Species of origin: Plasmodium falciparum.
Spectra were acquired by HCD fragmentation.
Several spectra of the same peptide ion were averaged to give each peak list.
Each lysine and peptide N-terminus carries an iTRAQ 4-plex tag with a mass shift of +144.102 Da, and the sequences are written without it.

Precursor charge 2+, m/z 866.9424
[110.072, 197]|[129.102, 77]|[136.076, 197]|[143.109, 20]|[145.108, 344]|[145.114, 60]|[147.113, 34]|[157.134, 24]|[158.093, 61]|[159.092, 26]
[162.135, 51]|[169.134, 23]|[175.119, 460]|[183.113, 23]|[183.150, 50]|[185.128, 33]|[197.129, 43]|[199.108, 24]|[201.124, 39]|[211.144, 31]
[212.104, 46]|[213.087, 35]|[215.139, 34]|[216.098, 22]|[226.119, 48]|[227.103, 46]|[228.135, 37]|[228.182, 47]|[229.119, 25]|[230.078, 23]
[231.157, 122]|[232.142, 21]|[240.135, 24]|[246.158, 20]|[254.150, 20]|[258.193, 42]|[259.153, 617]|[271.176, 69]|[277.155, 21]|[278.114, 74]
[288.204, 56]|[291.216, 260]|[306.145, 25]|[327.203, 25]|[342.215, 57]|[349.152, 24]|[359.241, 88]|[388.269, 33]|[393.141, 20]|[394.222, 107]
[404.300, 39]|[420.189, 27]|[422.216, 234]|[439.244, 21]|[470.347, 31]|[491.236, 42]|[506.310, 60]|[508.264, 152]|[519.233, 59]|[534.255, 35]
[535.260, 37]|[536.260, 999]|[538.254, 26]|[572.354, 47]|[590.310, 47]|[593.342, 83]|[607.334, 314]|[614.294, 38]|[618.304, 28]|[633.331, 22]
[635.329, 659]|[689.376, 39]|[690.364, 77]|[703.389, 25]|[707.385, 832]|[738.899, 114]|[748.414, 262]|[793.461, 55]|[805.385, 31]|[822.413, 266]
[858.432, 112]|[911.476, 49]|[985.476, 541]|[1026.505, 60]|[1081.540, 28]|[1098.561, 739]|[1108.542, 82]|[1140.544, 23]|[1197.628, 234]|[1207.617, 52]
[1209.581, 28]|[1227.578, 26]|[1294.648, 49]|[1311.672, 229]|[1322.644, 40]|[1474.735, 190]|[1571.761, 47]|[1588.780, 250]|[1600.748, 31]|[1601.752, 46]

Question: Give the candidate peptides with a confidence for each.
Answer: NYNVLYDNSFALR
Estimated confidence: 0.99
Alternative assignments: none found

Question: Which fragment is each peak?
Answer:
mz,ion
136.076,immonium Y
145.108,cleaved tag
157.134,int(AL-CO)
158.093,y1-NH3
175.119,y1
185.128,int(AL)
230.078,int(DN)
231.157,a1
259.153,b1
271.176,y2-NH3
277.155,int(LY)
278.114,int(YN)
288.204,y2
306.145,int(SFA)
327.203,int(NVL)
342.215,y3-NH3
349.152,int(NSF)
359.241,y3
393.141,int(YDN)
394.222,a2
420.189,int(NSFA)
422.216,b2
506.310,y4
508.264,a3
519.233,b3-NH3
536.260,b3
590.310,y10-H2O(2+)
593.342,y5
607.334,a4
618.304,b4-NH3
635.329,b4
689.376,y6-H2O
690.364,y6-NH3
707.385,y6
748.414,b5
805.385,y7-NH3
822.413,y7
858.432,p-NH3(2+)
911.476,b6
985.476,y8
1026.505,b7
1081.540,y9-NH3
1098.561,y9
1140.544,b8
1197.628,y10
1227.578,b9
1294.648,y11-NH3
1311.672,y11
1474.735,y12